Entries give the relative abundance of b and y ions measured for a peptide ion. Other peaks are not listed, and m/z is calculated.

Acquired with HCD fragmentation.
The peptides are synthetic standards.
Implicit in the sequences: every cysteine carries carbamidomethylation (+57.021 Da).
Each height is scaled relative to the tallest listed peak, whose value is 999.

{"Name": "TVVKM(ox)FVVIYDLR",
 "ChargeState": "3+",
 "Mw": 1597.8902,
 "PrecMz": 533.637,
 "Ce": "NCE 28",
 "mz": [175.119,201.123,283.650,288.165,288.203,340.192,361.699,389.727,403.230,411.233,460.767,566.293,575.322,656.354,679.377,699.894,722.391,778.446,821.459,920.527],
 "height": [163,389,20,35,281,64,72,45,262,191,87,825,44,43,945,245,340,999,355,239],
 "label": ["y1","b2","y4(2+)","b5(2+)","y2","y5(2+)","b6(2+)","y6(2+)","y3","b7(2+)","b8(2+)","y4","b5","b11(2+)","y5","y11(2+)","b6","y6","b7","b8"]}

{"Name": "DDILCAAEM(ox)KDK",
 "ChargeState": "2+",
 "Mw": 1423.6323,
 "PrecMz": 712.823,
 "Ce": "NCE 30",
 "mz": [147.113,231.061,262.140,344.145,390.235,457.229,484.712,537.270,541.254,597.797,617.260,655.310,666.313,688.297,737.350,759.334,808.387,968.418,1081.502],
 "height": [276,221,112,999,63,186,234,164,377,282,60,99,137,54,332,59,529,896,449],
 "label": ["y1","b2","y2","b3","y3","b4","y8(2+)","y4","y9(2+)","y10(2+)","b5","y11(2+)","y5","b6","y6","b7","y7","y8","y9"]}

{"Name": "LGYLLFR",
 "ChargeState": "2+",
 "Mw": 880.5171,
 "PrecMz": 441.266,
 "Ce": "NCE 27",
 "mz": [171.113,175.119,274.681,322.187,334.176,356.213,384.724,435.271,447.260,548.355,560.344,707.413,711.419,768.440],
 "height": [226,95,9,195,258,69,1,698,40,641,4,1,472,999],
 "label": ["b2","y1","y4(2+)","y2","b3","y5(2+)","y6(2+)","y3","b4","y4","b5","b6","y5","y6"]}